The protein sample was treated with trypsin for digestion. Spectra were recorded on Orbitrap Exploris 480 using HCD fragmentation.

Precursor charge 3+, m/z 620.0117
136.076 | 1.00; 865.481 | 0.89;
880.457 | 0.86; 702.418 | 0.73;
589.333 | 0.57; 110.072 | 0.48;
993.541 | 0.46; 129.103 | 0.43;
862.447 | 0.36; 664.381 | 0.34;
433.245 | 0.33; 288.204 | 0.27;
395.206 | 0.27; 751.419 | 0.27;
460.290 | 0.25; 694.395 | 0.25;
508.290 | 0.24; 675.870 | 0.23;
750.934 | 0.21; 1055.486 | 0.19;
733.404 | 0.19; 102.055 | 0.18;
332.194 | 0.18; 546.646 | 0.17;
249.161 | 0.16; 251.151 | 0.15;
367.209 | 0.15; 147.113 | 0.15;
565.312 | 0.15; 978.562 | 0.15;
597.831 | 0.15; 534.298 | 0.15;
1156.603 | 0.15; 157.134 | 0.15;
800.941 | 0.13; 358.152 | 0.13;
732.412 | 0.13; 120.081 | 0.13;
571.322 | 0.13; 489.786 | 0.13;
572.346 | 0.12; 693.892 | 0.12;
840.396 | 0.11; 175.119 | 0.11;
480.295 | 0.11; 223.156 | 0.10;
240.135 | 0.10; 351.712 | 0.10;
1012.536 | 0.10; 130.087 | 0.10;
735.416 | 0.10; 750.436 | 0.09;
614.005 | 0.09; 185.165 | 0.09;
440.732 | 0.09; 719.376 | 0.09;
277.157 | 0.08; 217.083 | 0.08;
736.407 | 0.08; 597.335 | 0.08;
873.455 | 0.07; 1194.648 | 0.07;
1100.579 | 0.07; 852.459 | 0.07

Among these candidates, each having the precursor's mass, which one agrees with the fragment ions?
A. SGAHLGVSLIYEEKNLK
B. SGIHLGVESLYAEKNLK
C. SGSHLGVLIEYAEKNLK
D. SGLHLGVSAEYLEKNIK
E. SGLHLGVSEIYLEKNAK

Candidate E. Matched b and y ions stand at 1 for A, 20 for B, 8 for C, 11 for D and 24 for E.

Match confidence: near certain
What each peak is: immonium Y at 136.076 | y7 at 865.481 | b9 at 880.457 | y6 at 702.418 | y5 at 589.333 | immonium H at 110.072 | b10 at 993.541 | y1-H2O at 129.103 | b9-H2O at 862.447 | b7 at 664.381 | y7++ at 433.245 | b4 at 395.206 | b8 at 751.419 | y4 at 460.290 | b5 at 508.290 | y12++ at 675.870 | b8-H2O at 733.404 | immonium E at 102.055 | y3 at 332.194 | int. IY-CO at 249.161 | int. LH at 251.151 | b8-H2O++ at 367.209 | y1 at 147.113 | b6 at 565.312 | y8 at 978.562 | y10++ at 597.831 | y14+++ at 534.298 | b11 at 1156.603 | y14++ at 800.941 | y13++ at 732.412 | y5-H2O at 571.322 | y8++ at 489.786 | a5 at 480.295 | int. LH-CO at 223.156 | b3-H2O at 240.135 | y6++ at 351.712 | y1-NH3 at 130.087 | parent-H2O+++ at 614.005 | b9++ at 440.732 | int. IY at 277.157 | int. SE at 217.083 | y10 at 1194.648 | a9 at 852.459